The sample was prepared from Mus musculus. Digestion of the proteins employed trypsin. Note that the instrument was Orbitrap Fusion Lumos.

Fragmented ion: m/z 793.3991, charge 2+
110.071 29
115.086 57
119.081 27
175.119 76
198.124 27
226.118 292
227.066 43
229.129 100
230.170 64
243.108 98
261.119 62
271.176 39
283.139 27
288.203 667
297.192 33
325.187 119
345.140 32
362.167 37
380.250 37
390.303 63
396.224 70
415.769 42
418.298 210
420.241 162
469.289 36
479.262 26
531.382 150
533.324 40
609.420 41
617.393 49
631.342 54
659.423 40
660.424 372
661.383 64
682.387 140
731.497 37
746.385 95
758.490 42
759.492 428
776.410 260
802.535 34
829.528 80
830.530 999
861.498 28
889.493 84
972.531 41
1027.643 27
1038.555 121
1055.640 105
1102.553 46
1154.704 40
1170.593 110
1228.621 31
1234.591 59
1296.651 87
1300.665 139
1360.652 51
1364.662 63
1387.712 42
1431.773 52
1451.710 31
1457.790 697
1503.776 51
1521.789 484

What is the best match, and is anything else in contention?
(tmtpro)-DLQDLM(ox)M(ox)DLR
Assignment confidence: near certain, 99%

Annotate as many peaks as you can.
y2+ (288.203), b4+ (776.410), b1+ (420.241), y6-CH4SO+ (746.385), b5+ (889.493), y1+ (175.119), b3+ (661.383), b8-CH4SO+ (1234.591), y9-CH4SO+ (1102.553), b6-CH4SO+ (972.531), b2+ (533.324), y2-NH3+ (271.176), a5+ (861.498)

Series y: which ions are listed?
y1 and y2.

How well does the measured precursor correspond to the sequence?
The error is +1.5 ppm, given a calculated m/z of 793.3979.